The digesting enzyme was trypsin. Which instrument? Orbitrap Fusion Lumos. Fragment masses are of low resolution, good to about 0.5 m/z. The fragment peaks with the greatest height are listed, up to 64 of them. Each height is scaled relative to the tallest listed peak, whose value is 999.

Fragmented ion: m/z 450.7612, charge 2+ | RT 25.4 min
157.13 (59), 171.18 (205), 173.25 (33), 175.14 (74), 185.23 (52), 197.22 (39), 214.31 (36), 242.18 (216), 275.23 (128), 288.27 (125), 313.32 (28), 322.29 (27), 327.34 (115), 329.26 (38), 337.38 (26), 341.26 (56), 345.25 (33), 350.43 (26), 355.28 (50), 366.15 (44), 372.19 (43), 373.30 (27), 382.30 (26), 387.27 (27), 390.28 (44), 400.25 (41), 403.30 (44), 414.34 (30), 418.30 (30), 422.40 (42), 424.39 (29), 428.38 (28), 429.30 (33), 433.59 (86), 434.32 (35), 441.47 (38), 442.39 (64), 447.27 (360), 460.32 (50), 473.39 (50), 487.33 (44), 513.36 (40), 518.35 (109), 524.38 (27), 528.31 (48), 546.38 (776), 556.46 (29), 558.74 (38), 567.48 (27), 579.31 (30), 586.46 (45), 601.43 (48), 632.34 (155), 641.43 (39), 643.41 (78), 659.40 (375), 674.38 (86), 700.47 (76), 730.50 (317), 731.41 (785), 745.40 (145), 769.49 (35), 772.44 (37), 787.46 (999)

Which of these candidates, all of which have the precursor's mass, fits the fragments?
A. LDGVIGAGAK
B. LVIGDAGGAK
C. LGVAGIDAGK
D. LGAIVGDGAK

(D)
Number of matched b and y ions: 3 for A, 5 for B, 7 for C and 11 for D.

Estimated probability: 99%
Fragment ions:
275.23  y3+
390.28  y4+
447.27  y5+
546.38  y6+
659.40  y7+
730.50  y8+
787.46  y9+
171.18  b2+
242.18  b3+
355.28  b4+
372.19  y4-H2O+
429.30  y5-H2O+
528.31  y6-H2O+
641.43  y7-H2O+
769.49  y9-H2O+
327.34  a4+